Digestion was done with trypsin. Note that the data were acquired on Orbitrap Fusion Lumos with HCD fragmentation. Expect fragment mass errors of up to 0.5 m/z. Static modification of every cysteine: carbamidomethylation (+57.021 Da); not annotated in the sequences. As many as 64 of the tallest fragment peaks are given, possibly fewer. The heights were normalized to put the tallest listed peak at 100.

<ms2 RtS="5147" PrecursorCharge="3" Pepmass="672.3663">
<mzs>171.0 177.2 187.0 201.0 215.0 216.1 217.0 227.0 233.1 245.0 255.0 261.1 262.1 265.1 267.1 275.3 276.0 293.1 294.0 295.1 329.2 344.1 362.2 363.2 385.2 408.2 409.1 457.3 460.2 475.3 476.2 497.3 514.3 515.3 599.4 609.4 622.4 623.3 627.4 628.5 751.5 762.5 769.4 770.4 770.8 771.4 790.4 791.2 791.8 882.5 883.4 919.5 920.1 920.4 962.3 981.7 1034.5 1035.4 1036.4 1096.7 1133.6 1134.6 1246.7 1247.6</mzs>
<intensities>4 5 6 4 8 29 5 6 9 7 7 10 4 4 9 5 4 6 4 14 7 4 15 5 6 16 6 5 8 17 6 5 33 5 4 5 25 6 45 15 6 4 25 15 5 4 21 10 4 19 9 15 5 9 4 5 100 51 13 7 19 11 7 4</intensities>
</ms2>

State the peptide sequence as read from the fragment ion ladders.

The 3+ precursor ion, m/z 672.3663, has neutral mass 2014.077 Da.

Start at 19.018 (water plus a proton) and follow the y series from the C-terminus:
y2 275.3: +256.3 = a gap consistent with K/Q + K/Q
y3 362.2: +86.9 = S
y4 475.3: +113.1 = L/I
y5 622.4: +147.1 = F
y6 769.4: +147.0 = F
y7 882.5: +113.1 = L/I
y8 981.7: +99.2 = V
y9 1096.7: +115.0 = D
Mass difference, last y ion to MH+: 918.4 = unidentified residues

b ladder from the N-terminus, baseline proton = 1.007:
b ion 385.2: +384.2 = unidentified residues
b ion 514.3: +129.1 = E
b ion 627.4: +113.1 = L/I
b ion 790.4: +163.0 = Y
b ion 919.5: +129.1 = E
b ion 1034.5: +115.0 = D
b ion 1133.6: +99.1 = V
b ion 1246.7: +113.1 = L/I

Result: <gap 384.2>ELYEDVLFFLS<gap 256.3>, incomplete where a mass is shown. I and L are not distinguished.

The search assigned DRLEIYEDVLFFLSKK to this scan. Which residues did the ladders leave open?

384.2 = DRL (calculated 384.212)
256.3 = KK (calculated 256.190)
Whole peptide: calculated 2014.078 Da, measured 2014.077.

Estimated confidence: secure, 99%
Fragment annotation:
ion	m/z
y2	275.3
y3	362.2
y4	475.3
y5	622.4
y6	769.4
y7	882.5
y8	981.7
y9	1096.7
b3	385.2
b4	514.3
b5	627.4
b6	790.4
b7	919.5
b8	1034.5
b9	1133.6
b10	1246.7
y4-H2O	457.3
b4-NH3	497.3
b5-H2O	609.4
a5	599.4
y3 13C	363.2
y4 13C	476.2
b4 13C	515.3
y5 13C	623.3
b5 13C	628.5
y6 13C	770.4
y7 13C	883.4
b8 13C	1035.4
b9 13C	1134.6
b10 13C	1247.6